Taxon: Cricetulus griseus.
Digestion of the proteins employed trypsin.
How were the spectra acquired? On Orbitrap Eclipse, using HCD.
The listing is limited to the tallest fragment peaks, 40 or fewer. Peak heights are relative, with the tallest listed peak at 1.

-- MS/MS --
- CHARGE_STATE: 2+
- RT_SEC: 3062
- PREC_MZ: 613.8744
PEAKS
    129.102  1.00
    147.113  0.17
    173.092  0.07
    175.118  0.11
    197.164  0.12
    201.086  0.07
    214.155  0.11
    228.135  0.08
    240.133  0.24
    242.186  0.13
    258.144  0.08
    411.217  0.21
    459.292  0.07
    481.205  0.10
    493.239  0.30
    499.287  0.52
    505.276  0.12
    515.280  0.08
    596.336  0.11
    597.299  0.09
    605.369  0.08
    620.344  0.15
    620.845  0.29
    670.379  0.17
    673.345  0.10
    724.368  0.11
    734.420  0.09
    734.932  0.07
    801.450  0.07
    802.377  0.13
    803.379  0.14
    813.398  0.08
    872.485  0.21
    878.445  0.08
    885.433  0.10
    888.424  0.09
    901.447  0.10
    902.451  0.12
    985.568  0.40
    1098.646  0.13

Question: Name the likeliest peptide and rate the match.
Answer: KILAQDVAQLK, probability 99%

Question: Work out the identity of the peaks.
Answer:
129.102: y1-H2O
147.113: y1
242.186: b2
459.292: y4
605.369: precursor-NH3^2+
801.450: y7
872.485: y8
985.568: y9
1098.646: y10

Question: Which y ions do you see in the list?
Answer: y1, y4, y7, y8, y9 and y10.

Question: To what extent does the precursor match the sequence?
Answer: theoretical_mz=613.8770; error=-4.2 ppm.

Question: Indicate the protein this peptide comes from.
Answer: Chromosome-associated kinesin KIF4 (I79_017214, G3I1F9), residues 776 to 786; the same sequence is also encoded elsewhere (other genes: 2).

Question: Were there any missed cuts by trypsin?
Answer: Yes, 1; the enzyme did not cut after K1.